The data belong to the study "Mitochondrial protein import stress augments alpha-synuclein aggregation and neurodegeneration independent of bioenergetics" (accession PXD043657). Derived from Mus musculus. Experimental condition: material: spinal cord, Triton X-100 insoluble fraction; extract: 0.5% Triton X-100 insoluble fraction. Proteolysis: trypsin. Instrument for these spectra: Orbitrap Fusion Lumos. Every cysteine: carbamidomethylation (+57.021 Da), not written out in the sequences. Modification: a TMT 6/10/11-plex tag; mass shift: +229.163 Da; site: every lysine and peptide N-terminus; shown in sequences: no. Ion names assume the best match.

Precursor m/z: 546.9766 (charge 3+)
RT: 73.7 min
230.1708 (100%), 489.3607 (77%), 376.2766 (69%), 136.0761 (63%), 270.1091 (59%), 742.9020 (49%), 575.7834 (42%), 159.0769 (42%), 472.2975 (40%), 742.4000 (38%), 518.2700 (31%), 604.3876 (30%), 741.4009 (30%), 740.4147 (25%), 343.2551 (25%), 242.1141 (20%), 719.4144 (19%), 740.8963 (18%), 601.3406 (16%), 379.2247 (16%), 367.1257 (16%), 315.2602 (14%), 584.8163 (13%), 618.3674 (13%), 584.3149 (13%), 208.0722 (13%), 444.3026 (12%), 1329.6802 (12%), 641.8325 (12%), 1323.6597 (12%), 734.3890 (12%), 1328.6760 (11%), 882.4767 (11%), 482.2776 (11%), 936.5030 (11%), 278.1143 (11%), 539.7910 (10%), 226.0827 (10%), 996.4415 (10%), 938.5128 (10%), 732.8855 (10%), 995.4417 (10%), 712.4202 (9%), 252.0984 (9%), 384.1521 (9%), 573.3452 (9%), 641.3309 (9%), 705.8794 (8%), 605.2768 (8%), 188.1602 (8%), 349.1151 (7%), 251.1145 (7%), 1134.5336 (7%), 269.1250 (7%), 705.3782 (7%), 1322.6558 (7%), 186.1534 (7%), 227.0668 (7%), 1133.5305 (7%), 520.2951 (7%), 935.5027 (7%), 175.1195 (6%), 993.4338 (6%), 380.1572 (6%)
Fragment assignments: y1 +K 376.2766, y2 +L 489.3607, y3 +D 604.3876, y4 +D 719.4144, y5 +Y 882.4767, y7++ +ER 584.3149, b1 +L 343.2551, b2 +E 472.2975, b3 +E 601.3406, b4++ +R 379.2247, b6++ +YD 518.2700, b7++ +D 575.7834, b4-NH3 740.4147, b7-NH3 1133.5305, a1 315.2602, a2 444.3026, a3 573.3452, imm. Y 136.0761, tag ion 230.1708, y7++ isotope 584.8163, b7-NH3 isotope 1134.5336
Proposed sequence: LEERYDDLK
Posterior probability: 0.99
Protein: Unconventional myosin-Va (Myo5a, Q99104); Protein positions: 1088-1096; Neutral mass: 1637.908 Da